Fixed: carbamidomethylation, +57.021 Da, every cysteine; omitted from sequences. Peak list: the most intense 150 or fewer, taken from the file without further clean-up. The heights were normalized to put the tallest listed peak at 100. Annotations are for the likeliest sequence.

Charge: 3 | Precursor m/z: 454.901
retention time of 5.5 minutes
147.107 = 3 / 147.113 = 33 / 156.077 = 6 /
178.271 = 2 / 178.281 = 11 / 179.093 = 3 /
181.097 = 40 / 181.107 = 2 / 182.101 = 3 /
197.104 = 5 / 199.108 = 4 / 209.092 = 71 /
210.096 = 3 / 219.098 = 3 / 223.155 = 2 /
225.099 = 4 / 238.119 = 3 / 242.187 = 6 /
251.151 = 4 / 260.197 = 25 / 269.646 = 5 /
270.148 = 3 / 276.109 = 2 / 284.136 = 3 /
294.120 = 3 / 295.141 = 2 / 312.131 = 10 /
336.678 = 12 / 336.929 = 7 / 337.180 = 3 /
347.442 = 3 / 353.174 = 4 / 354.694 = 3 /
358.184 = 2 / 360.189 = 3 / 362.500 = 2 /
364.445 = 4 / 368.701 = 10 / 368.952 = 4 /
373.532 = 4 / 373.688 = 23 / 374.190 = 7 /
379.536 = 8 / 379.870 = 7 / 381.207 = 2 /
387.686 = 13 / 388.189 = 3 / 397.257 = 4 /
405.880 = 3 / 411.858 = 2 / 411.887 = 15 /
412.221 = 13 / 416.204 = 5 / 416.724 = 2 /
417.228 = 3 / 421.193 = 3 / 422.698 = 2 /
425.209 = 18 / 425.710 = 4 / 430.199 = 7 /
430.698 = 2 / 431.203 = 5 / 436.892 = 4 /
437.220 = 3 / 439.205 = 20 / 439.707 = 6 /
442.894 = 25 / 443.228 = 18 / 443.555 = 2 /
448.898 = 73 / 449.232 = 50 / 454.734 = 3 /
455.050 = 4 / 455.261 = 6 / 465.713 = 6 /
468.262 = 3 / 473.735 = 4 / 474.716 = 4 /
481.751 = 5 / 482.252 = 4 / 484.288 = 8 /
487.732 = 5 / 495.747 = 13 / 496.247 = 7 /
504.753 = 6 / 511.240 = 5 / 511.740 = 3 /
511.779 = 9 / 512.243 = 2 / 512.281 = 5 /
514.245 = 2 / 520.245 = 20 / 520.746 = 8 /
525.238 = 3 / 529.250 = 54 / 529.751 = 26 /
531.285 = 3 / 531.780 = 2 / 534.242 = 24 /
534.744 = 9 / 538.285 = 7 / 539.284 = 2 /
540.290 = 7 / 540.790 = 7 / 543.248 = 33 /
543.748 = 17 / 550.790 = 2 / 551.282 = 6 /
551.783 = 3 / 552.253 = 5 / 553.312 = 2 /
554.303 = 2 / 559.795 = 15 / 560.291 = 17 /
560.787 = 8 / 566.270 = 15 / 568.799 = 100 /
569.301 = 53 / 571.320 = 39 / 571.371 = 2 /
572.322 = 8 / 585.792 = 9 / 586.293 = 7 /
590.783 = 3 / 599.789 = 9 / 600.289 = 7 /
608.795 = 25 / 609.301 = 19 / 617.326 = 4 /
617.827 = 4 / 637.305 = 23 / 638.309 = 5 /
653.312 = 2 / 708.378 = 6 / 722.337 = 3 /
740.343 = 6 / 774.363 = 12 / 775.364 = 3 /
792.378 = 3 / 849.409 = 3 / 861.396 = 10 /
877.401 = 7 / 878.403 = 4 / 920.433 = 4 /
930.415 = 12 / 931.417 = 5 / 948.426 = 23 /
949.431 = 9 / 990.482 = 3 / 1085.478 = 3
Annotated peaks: y1 +K 147.113, y2 +L 260.197, y3 +H 397.257, y4 +S 484.288, y5 +S 571.320, y6 +H 708.378, y6++ 354.694, y8++ +RA 468.262, y9++ +S 511.779, y10++ +G 540.290, y11++ +G 568.799, y11+++ 379.536, y12++ +P 617.326, y12+++ 411.887, b8 792.378, b11++ +SSH 552.253, b12++ +L 608.795, y2-H2O 242.187, y5-H2O 553.312, y7-H2O++ 381.207, y10-H2O++ 531.285, y10-NH3++ 531.780, y11-H2O++ 559.795, y11-NH3++ 560.291, b2-H2O 209.092, b6-H2O 566.270, b7-H2O 637.305, b8-H2O 774.363, b8-H2O++ 387.686, b9-H2O 861.396, b10-H2O 948.426, b10-H2O++ 474.716, b11-H2O++ 543.248, b12-H2O++ 599.789, a2 199.108, p-H2O+++ 448.898, int. HS-CO 197.104, int. HL-CO 223.155, int. HS 225.099, int. HL 251.151, int. HSS-H2O 294.120, int. HSS 312.131, int. GGSR 358.184, b2-H2O isotope 210.096, y11+++ isotope 379.870, b8-H2O++ isotope 388.189, y12+++ isotope 412.221, p-H2O+++ isotope 449.232, y9++ isotope 512.281, y10++ isotope 540.790, b11-H2O++ isotope 543.748, y11-NH3++ isotope 560.787, y11++ isotope 569.301, y5 isotope 572.322, b12-H2O++ isotope 600.289, b12++ isotope 609.301, y12++ isotope 617.827, b7-H2O isotope 638.309, b8-H2O isotope 775.364, b10-H2O isotope 949.431
Putative peptide: EPGGSRAHSSHLK - high, 99%
Mods: none
Bond coverage: 11 of 12

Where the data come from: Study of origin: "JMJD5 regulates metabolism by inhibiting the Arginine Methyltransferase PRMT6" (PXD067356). Species in the dataset: Homo sapiens and Mus musculus. Sample details: genotype: JMJD5 wild type. Proteolytic enzyme: trypsin. Setup: Orbitrap Fusion Lumos, HCD.